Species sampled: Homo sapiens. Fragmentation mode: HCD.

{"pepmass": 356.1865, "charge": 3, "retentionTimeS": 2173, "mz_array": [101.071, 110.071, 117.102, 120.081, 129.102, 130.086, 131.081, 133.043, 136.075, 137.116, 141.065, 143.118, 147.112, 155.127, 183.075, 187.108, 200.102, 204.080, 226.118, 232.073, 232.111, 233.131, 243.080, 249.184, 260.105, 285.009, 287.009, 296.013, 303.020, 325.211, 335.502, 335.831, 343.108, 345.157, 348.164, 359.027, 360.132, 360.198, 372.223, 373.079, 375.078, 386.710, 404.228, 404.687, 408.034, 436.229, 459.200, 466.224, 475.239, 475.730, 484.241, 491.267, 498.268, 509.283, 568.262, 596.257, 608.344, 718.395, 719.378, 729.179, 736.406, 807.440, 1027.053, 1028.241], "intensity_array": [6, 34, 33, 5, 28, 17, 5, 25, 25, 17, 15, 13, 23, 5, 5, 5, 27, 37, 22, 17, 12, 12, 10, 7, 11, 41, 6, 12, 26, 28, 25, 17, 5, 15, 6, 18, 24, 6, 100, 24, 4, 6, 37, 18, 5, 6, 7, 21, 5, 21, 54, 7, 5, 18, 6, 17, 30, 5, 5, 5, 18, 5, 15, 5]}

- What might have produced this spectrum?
  VC(cam)AQVHPQK (99%)

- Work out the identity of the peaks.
  m/z 101.071: imm(Q)
m/z 110.071: imm(H)
m/z 129.102: y1-H2O
m/z 130.086: y1-NH3
m/z 133.043: imm(C(cam))
m/z 147.112: y1
m/z 232.111: a2
m/z 260.105: b2
m/z 348.164: b6++
m/z 360.132: internal-C(cam)AQ
m/z 360.198: y6-NH3++
m/z 372.223: y3
m/z 404.228: y7++
m/z 436.229: internal-AQVH
m/z 459.200: b4
m/z 475.730: y8-NH3++
m/z 484.241: y8++
m/z 491.267: y4-H2O
m/z 509.283: y4
m/z 608.344: y5
m/z 719.378: y6-NH3
m/z 736.406: y6
m/z 807.440: y7

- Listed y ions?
  y1, y3, y4, y5, y6, y7 and y8.